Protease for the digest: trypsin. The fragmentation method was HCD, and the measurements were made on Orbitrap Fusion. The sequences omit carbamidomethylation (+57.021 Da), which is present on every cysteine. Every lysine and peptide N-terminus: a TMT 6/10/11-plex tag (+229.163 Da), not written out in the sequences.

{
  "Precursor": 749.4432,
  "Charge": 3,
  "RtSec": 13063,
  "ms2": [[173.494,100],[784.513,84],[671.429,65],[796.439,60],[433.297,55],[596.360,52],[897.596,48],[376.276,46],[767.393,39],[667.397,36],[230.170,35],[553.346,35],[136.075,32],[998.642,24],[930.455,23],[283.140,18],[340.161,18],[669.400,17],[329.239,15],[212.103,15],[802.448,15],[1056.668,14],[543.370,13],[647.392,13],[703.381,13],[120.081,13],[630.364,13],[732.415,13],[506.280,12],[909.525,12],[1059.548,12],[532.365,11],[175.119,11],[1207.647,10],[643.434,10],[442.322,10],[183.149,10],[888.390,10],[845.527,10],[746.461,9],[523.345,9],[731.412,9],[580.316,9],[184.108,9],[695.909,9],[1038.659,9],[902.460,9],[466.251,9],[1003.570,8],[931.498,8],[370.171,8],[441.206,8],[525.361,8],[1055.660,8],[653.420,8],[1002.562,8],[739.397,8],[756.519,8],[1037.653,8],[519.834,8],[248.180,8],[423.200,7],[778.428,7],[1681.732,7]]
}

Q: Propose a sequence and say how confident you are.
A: VLTQLITGPNAIEAYGK, 99%

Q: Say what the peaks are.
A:
| m/z | ion |
|---|---|
| 136.075 | immonium Y |
| 184.108 | int PN-CO |
| 212.103 | int PN |
| 230.170 | intact tag |
| 283.140 | int PNA |
| 329.239 | b1+ |
| 340.161 | int GPNA |
| 370.171 | int TGPN |
| 376.276 | y1+ |
| 433.297 | y2+ |
| 442.322 | b2+ |
| 525.361 | b3-H2O+ |
| 543.370 | b3+ |
| 596.360 | y3+ |
| 643.434 | a4+ |
| 653.420 | b4-H2O+ |
| 667.397 | y4+ |
| 671.429 | b4+ |
| 756.519 | a5+ |
| 778.428 | y5-H2O+ |
| 784.513 | b5+ |
| 796.439 | y5+ |
| 897.596 | b6+ |
| 909.525 | y6+ |
| 998.642 | b7+ |
| 1037.653 | b8-H2O+ |
| 1038.659 | b8-H2O+ 13C |
| 1055.660 | b8+ |

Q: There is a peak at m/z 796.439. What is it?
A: m/z 796.439: y5+, the last 5 residues (EAYGK), charge 1+.

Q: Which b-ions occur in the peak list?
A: b1, b2, b3, b4, b5, b6, b7 and b8.

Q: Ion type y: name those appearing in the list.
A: y1, y2, y3, y4, y5 and y6.

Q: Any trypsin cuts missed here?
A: There are none.